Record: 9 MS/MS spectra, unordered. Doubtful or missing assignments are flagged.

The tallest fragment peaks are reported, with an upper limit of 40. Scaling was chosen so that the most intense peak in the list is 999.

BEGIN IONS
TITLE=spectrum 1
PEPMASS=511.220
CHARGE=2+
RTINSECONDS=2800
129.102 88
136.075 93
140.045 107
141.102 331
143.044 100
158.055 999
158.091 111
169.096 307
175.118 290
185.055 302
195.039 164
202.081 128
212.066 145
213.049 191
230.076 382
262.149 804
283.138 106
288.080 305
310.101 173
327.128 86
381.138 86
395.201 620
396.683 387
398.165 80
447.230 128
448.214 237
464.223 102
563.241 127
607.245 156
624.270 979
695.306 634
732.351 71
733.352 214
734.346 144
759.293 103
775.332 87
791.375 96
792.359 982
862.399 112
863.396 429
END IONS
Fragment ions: 175.118: y1, 395.201: y3, 624.270: y5, 695.306: y6, 792.359: y7, 396.683: y7 2+, 230.076: b2, 327.128: b3, 398.165: b4, 158.091: y1-NH3, 607.245: y5-NH3, 775.332: y7-NH3, 212.066: b2-H2O, 213.049: b2-NH3, 310.101: b3-NH3, 381.138: b4-NH3, 202.081: a2, 141.102: PA-CO internal, 169.096: PA internal, 283.138: NPA internal, 136.075: Imm-Y
Sequence: DNPANN(deam)GYR (confidence 98%)
Mods: deamidation on N6; Molecular formula: C41H60N14O17; Monoisotopic mass: 1020.4261 Da; Taxon: Vibrio cholerae; Order not shown by the fragments: D1-N2, N5-N6, G7-Y8

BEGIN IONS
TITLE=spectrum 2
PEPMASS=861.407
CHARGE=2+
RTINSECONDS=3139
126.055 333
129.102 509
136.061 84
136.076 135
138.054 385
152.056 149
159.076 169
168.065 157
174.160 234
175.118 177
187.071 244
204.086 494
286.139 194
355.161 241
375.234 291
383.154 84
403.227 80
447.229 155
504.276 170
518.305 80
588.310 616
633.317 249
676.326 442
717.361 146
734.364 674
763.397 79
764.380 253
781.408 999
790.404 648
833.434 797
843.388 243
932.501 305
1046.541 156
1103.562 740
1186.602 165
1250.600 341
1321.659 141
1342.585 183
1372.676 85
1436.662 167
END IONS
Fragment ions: 403.227: y4, 504.276: y5, 633.317: y6, 734.364: y7, 833.434: y8, 932.501: y9, 1046.541: y10, 1103.562: y11, 1250.600: y12, 1436.662: y14, 187.071: b2, 286.139: b3, 129.102: y1-H2O, 1186.602: y12-CH4SO, 383.154: b4-H2O, 159.076: a2
Sequence: N(deam)AVDAM(ox)GNVVTETNAAK (confidence 98%)
Mods: deamidation on N1 and oxidation on M6; Molecular formula: C69H116N20O29S; Monoisotopic mass: 1720.7938 Da; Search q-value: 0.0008; Taxon: Vibrio cholerae; Order not shown by the fragments: N1-A2, D4-A5, N14-K17

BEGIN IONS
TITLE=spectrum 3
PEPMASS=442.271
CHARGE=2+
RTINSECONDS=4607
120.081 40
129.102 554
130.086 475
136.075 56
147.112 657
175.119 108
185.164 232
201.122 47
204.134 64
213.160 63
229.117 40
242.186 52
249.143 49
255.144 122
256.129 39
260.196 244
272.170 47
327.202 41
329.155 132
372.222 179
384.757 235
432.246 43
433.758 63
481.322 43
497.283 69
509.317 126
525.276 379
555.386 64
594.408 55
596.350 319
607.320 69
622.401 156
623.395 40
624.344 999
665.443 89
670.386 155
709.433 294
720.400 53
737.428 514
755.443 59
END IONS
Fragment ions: 147.112: y1, 372.222: y4, 670.386: y7, 213.160: b2, 129.102: y1-H2O, 130.086: y1-NH3, 201.122: y2-NH3, 596.350: y6-NH3, 185.164: a2, 242.186: a3
Sequence: LVGQLPGAK with an M+1 precursor (confidence 25%)

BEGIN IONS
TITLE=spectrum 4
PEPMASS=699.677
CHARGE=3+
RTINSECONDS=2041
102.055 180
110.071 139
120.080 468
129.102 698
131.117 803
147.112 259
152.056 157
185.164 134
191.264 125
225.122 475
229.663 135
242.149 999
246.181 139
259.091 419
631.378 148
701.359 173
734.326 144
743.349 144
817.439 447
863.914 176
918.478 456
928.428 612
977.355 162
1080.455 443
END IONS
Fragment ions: 147.112: y1, 246.181: y2, 631.378: y7, 817.439: y9, 918.478: y10, 863.914: y17 2+, 928.428: y18 2+, 242.149: b2, 1080.455: b9, 129.102: y1-H2O, 225.122: b2-NH3, 102.055: Imm-E
Sequence: LQEEIANMEVTGESGAGLVK with a sodium ion in place of a proton (+21.982 Da); the site is not settled (confidence 40%)

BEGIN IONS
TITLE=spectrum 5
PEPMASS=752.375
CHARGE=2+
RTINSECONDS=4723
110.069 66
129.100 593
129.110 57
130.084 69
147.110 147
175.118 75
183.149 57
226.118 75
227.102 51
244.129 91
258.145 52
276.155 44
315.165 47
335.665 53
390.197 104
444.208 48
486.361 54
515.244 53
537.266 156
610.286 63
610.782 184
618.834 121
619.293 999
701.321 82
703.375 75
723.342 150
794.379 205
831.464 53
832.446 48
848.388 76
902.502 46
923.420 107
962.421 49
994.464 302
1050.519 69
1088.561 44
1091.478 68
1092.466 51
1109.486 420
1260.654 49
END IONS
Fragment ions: 175.118: y1, 703.375: y6, 831.464: y7, 902.502: y8, 1088.561: y10
Sequence: GEDLDAAKAEEAKR with an M+1 precursor (confidence 85%)
Mods: none; Molecular formula: C61H103N19O25; Monoisotopic mass: 1501.7372 Da; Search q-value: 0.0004; Taxon: Vibrio cholerae; Order not shown by the fragments: G1-L4, D5-A6, A9-K13

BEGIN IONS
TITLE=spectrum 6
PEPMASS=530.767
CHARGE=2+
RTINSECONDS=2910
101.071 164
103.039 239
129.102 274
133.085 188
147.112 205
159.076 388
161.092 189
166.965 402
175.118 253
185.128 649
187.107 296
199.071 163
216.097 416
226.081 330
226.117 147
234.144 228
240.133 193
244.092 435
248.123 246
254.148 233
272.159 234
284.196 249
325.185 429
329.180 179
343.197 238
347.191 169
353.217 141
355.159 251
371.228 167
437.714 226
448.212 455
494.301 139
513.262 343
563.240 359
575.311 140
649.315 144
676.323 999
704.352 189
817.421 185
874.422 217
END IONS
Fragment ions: 147.112: y1, 575.311: y5, 704.352: y6, 244.092: b2, 129.102: y1-H2O, 226.081: b2-H2O, 101.071: a1, 216.097: a2, 329.180: a3
Sequence: QDIEQTQAK (confidence 35%); or NQQEVTNAR with an M+1 precursor (confidence 25%)

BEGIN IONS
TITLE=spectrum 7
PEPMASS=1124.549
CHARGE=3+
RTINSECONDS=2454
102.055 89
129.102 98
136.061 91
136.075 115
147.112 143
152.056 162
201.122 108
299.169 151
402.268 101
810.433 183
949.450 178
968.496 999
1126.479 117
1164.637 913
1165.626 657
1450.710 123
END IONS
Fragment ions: 147.112: y1, 402.268: y4, 810.433: y8, 968.496: y10, 1164.637: y12, 1450.710: y15, 299.169: b3, 949.450: b9, 129.102: y1-H2O, 201.122: VT internal, 102.055: Imm-E, 136.075: Imm-Y
Sequence: ALNASSEYILAVTSEVSDAN(deam)GNPVGTSASYAALK (confidence 55%); or ALNASSEYILAVTSEVSDANGN(deam)PVGTSASYAALK (confidence 5%)

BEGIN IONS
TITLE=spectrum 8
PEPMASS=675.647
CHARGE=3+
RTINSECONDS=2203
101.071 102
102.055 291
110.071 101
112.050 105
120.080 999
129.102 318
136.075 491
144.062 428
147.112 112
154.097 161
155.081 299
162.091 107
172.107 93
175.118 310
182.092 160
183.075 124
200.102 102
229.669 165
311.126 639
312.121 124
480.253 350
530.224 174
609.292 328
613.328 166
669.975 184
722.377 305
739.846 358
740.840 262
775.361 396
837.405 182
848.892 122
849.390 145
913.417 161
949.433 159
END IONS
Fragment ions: 175.118: y1, 480.253: y4, 609.292: y5, 722.377: y6, 739.846: y13 2+, 775.361: y14 2+, 848.892: y15 2+, 913.417: y16 2+, 200.102: b2, 182.092: b2-H2O, 183.075: b2-NH3, 312.121: b3-NH3, 530.224: b5-NH3, 101.071: a1, 172.107: a2, 669.975: precursor-NH3 3+, 102.055: Imm-E, 120.080: Imm-F, 136.075: Imm-Y, 849.390: y15 2+ 13C
Sequence: QAEFAYVAASQDLEAAYR, carrying a sodium ion in place of a proton (+21.982 Da) at an undetermined site (confidence 40%)

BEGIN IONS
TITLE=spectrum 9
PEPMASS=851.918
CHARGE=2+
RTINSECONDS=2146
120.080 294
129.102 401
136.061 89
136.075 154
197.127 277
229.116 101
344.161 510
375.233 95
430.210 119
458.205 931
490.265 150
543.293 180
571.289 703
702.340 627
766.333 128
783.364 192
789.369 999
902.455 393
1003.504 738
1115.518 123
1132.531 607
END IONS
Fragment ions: 375.233: y3, 490.265: y4, 702.340: y6, 789.369: y7, 902.455: y8, 1003.504: y9, 1132.531: y10, 197.127: b2, 344.161: b3, 458.205: b4, 571.289: b5, 1115.518: y10-NH3, 783.364: b7-H2O, 430.210: a4, 543.293: a5, 229.116: DL internal
Sequence: (+26)-LGM(ox)NLETISPDDLSR (confidence 90%)
Mods: an acetaldehyde adduct on the N-terminus and oxidation on M3; Monoisotopic mass: 1701.8244 Da; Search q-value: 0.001; Taxon: Vibrio cholerae; Order not shown by the fragments: L1-G2, P10-D11, L13-R15

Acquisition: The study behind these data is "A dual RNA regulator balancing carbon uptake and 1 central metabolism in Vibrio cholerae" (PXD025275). Taxon: Vibrio cholerae O1 biovar El Tor str. N16961. The sample: material: cell lysate immunoprecipitate; genotype: wild type with SPA-tagged vcdP over-expression plasmid; treatment: anti-FLAG pull-down; medium: LB; time: mid-log phase. Digest: trypsin. Tandem mass spectra were obtained on Q Exactive Plus by means of HCD fragmentation.